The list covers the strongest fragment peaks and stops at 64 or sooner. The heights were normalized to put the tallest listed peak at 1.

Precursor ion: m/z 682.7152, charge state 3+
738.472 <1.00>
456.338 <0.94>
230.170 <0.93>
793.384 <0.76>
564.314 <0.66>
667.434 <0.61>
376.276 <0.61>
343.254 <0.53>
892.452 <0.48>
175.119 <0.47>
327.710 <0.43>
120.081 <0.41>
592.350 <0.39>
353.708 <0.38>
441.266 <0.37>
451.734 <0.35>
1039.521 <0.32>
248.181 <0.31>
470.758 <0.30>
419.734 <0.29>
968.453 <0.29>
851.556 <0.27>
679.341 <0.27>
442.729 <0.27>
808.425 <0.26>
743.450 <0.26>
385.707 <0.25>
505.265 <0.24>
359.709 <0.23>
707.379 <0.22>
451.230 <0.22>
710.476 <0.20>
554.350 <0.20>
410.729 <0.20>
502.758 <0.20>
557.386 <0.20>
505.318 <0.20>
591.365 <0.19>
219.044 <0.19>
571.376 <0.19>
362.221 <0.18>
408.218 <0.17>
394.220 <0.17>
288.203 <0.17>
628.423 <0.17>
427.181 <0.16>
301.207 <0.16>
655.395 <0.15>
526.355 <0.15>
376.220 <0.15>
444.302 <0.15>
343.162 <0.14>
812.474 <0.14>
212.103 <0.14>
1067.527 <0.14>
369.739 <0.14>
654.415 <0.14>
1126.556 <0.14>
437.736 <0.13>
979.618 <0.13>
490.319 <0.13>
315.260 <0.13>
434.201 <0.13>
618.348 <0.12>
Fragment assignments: 376.276 is y1, 505.318 is y2, 592.350 is y3, 707.379 is y4, 808.425 is y5, 968.453 is y6, 1067.527 is y7, 343.254 is b1, 456.338 is b2, 667.434 is b4, 738.472 is b5, 851.556 is b6, 979.618 is b7, 315.260 is a1, 710.476 is a5, 230.170 is tag ion
Peptide candidates:
#1 [TMT6plex]-LIPNAIQVC[Carbamidomethyl]TDSEK[TMT6plex] 0.99
Mods: a TMT 6/10/11-plex tag on the N-terminus, carbamidomethylation on C9 and a TMT 6/10/11-plex tag on K14
Monoisotopic mass: 2045.1233 Da
Precursor mass error: +0.2 ppm
Matched intensity: 37%
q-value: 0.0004
Residues the ladder does not order: P3-N4

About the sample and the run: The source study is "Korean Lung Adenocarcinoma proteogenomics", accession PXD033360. Taxonomy: Homo sapiens. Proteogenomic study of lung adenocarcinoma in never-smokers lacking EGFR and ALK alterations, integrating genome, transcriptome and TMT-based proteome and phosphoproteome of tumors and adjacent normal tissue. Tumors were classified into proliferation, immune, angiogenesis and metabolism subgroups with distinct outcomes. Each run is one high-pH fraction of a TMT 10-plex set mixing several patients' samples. Recorded for this sample: material: lung tissue; clinical group: never-smoker lung adenocarcinoma without EGFR or ALK alteration; extract: tryptic peptides, high-pH reversed-phase fraction, global proteome; fraction: 9. Cleavage enzyme: trypsin. The fragmentation method was HCD, and the measurements were made on Q Exactive.